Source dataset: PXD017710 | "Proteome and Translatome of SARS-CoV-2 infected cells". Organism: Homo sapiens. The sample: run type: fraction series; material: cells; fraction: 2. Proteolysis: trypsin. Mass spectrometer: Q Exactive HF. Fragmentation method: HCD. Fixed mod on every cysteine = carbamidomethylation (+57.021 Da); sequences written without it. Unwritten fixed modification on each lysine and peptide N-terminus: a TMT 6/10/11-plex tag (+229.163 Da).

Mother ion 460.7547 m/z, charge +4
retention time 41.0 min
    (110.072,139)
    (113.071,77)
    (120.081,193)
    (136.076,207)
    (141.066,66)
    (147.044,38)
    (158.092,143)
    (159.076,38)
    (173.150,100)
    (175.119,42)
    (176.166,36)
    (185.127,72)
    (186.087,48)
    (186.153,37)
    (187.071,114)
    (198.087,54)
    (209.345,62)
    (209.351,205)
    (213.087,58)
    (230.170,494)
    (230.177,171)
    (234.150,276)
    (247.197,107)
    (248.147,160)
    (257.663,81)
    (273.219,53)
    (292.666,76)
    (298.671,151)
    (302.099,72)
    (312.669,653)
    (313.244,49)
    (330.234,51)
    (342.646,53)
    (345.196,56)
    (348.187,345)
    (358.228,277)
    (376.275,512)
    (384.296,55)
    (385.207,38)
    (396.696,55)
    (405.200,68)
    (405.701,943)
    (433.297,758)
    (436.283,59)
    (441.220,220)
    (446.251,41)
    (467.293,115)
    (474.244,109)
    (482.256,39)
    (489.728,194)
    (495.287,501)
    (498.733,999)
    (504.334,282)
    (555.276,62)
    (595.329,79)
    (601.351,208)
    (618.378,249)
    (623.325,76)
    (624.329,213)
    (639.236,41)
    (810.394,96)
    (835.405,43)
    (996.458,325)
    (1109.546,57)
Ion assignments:
ion	m/z
imm(H)	110.072
int NA-CO	158.092
int AD-CO	159.076
int NA	186.087
int AD	187.071
whole tag	230.170
b2^2+	248.147
int DAD	302.099
b3^2+	312.669
a1	330.234
b4^2+	348.187
b1	358.228
y1	376.275
b5-H2O^2+	396.696
b5^2+	405.701
y2	433.297
b6^2+	441.220
a2	467.293
b7-H2O^2+	489.728
b2	495.287
b7^2+	498.733
y3	504.334
b8^2+	555.276
y4-NH3	601.351
y4	618.378
b3	624.329
b5	810.394
b7	996.458
b8	1109.546
Leading candidate: QHEADADLINAGK (very high, 99%)
Modifications: only the fixed ones
Mass error: +0.3 ppm
Intensity explained: 74%
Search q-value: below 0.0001
Source protein: Succinyl-CoA:3-ketoacid coenzyme A transferase 1, mitochondrial (OXCT1, P55809)
Residues: 356-368
Neutral mass: 1838.990 Da